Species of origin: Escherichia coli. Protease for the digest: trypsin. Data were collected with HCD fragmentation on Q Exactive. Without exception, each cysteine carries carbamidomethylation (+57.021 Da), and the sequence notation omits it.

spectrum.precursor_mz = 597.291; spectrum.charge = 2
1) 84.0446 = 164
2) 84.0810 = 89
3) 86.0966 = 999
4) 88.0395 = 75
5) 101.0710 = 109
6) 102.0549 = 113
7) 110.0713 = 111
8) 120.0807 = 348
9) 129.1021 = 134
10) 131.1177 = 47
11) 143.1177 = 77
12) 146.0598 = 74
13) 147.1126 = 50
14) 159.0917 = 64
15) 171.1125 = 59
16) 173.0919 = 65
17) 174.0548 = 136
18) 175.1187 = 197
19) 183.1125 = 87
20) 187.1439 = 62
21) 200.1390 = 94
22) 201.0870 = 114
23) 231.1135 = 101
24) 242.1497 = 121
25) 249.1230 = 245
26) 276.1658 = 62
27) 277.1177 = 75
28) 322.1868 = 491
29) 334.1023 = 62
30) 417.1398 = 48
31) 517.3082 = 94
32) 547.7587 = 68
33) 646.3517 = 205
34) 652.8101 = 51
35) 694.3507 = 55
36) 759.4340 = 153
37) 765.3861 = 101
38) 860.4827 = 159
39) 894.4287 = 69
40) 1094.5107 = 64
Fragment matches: y1 at 175.1187; y2 at 322.1868; y5 at 694.3507; y6 at 765.3861; y7 at 894.4287; y9 at 1094.5107; y9++ at 547.7587; b2 at 171.1125; a2 at 143.1177; immonium E-H2O at 84.0446; immonium K-NH3 at 84.0810; immonium D at 88.0395; immonium E at 102.0549; immonium F at 120.0807
Peptide: VAEEAEKDFR
Chance of being right: 0.90
Modified residues: none
Intensity explained: 36%
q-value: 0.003
Precursor neutral mass: 1192.567 Da
Termini: one end was not made by the enzyme
Residues the ladder does not order: E6-D8